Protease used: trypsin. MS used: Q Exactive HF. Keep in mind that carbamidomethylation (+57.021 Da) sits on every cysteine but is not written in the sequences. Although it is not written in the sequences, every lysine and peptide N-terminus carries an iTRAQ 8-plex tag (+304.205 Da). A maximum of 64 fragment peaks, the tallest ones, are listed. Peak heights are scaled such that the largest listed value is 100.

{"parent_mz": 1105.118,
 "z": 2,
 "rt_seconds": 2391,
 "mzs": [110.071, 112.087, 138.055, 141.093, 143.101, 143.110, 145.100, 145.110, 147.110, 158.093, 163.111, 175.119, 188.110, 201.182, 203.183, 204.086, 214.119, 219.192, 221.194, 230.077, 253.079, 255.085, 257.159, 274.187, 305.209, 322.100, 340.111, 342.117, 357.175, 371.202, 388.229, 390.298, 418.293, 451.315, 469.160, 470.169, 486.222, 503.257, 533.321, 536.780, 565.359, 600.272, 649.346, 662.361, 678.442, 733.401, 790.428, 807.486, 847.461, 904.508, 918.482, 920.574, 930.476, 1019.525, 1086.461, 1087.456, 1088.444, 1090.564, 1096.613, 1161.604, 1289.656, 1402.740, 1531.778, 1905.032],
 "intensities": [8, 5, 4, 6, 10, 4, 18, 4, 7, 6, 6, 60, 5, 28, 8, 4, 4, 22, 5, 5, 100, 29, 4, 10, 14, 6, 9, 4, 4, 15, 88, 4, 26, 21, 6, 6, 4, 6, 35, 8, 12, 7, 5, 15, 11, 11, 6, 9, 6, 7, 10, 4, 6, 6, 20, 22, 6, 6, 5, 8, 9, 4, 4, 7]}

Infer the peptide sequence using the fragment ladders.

Converting the precursor at m/z 1105.118 (2+) to neutral mass gives 2208.221 Da.

The y-ion series, read from the C-terminus, with a start of 19.018 (water plus a proton):
y1 451.315: +432.297 = K(+304.21)
y2 565.359: +114.044 = N
y3 678.442: +113.083 = L/I
y4 807.486: +129.044 = E
y5 920.574: +113.088 = L/I
Interval from the last y ion to the full peptide (MH+): 1288.65 = residues not identified by this step

b series from the N-terminal end, starting value H+ (1.007):
b1 418.293: +417.286 = L/I with the terminal +304.21
b2 533.321: +115.028 = D
b3 662.361: +129.040 = E
b4 733.401: +71.040 = A
b5 790.428: +57.027 = G
b(n) 918.482: +128.054 = maybe Q, or A + G; order not shown
b(n) 1019.525: +101.043 = T
b(n) 1090.564: +71.039 = A
b(n) 1161.604: +71.040 = A
b(n) 1289.656: +128.052 = Q
b(n) 1402.740: +113.084 = L/I
b(n) 1531.778: +129.038 = E
The whole peptide (MH+ - H2O) lies 659.44 above the last b ion, matching residues not identified by this step

Reading, N- to C-terminus: LDEAG<gap 128.054>TAAQLELNK (unresolved stretches are given as masses). Any L could be I.

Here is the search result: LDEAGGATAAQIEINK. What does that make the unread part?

- GA: calculated 128.059, observed 128.054
Calculated mass 2208.221 Da; observed 2208.221 Da.

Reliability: confident
Fragment annotation: 533.321 (b2), 418.293 (b1), 451.315 (y1), 662.361 (b3), 305.209 (whole tag), 565.359 (y2), 733.401 (b4), 678.442 (y3), 918.482 (b7), 1289.656 (b11), 807.486 (y4), 1161.604 (b10), 1090.564 (b9), 1019.525 (b8), 790.428 (b5), 1096.613 (parent-NH3²⁺), 920.574 (y5), 1531.778 (b13), 1402.740 (b12), 357.175 (int(EIN)), 390.298 (a1)